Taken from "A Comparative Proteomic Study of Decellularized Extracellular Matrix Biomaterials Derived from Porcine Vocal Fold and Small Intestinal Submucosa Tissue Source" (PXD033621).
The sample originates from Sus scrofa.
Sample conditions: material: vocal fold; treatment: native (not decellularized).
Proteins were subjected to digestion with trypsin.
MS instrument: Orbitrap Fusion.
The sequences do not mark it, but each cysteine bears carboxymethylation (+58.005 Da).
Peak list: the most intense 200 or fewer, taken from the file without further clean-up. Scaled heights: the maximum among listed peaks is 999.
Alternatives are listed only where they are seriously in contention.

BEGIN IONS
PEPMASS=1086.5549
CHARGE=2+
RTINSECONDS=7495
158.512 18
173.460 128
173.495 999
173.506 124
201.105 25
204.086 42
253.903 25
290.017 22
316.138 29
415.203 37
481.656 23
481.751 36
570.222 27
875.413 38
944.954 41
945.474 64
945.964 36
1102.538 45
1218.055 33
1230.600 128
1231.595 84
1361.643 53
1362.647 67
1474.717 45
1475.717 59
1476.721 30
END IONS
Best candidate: LGIPMSVLMGANIANEVADEK
Conf.: probable
Bond coverage: 6 of 20; Measured neutral mass: 2171.095 Da; Residues the ladder does not order: L1-I3, P4-V7, G10-A11, N12-I13, A14-K21
Peaks accounted for:
y8	875.413
y18 2+	944.954
y10	1102.538
y12	1230.600
y12 13C	1231.595
y13	1361.643
y13 13C	1362.647
y14	1474.717
y14 13C	1475.717
y14 13C2	1476.721